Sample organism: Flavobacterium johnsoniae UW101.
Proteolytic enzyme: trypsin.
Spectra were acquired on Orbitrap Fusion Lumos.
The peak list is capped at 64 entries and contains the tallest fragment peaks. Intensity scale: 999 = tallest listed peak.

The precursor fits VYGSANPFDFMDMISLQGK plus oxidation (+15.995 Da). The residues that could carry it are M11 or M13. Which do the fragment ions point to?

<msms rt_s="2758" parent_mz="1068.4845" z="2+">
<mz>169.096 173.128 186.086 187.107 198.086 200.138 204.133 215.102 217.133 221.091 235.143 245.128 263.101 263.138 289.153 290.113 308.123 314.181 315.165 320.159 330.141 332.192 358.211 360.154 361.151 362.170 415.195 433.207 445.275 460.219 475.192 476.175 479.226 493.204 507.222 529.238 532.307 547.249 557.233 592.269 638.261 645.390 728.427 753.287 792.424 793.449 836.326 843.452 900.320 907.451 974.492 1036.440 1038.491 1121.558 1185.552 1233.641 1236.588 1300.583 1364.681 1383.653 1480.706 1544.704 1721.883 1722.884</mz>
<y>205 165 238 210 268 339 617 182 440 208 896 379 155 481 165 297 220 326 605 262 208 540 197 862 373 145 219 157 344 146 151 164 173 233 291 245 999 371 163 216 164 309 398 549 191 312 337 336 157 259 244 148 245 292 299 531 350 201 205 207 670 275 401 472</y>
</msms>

It is on M13, making the peptide VYGSANPFDFMDM[Oxidation]ISLQGK. For y7 at 792.424 and y8 at 907.451, M13 gives a match and placement on M11 gives none.

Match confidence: very strong, 99%
Identified fragments: y2 +GK = 204.133, y3 +Q = 332.192, y4 +L = 445.275, y5 +S = 532.307, y6 +I = 645.390, y7 +M[Oxidation] = 792.424, y8 +D = 907.451, y9 +M = 1038.491, y10 +F = 1185.552, y11 +D = 1300.583, y13 +PF = 1544.704, b2 +VY = 263.138, b3 +G = 320.159, b6 +SAN = 592.269, y2-NH3 = 187.107, y3-H2O = 314.181, y3-NH3 = 315.165, y7-CH4SO = 728.427, y8-CH4SO = 843.452, y9-CH4SO = 974.492, y10-CH4SO = 1121.558, y11-CH4SO = 1236.588, y12-CH4SO = 1383.653, y13-CH4SO = 1480.706, b2-H2O = 245.128, b5-H2O = 460.219, a2 = 235.143, int(YGS-H2O) = 290.113, int(YGS) = 308.123, int(GSAN) = 330.141, int(PFD) = 360.154, int(PFDF) = 507.222, int(PFDFM) = 638.261, int(PFDFMD) = 753.287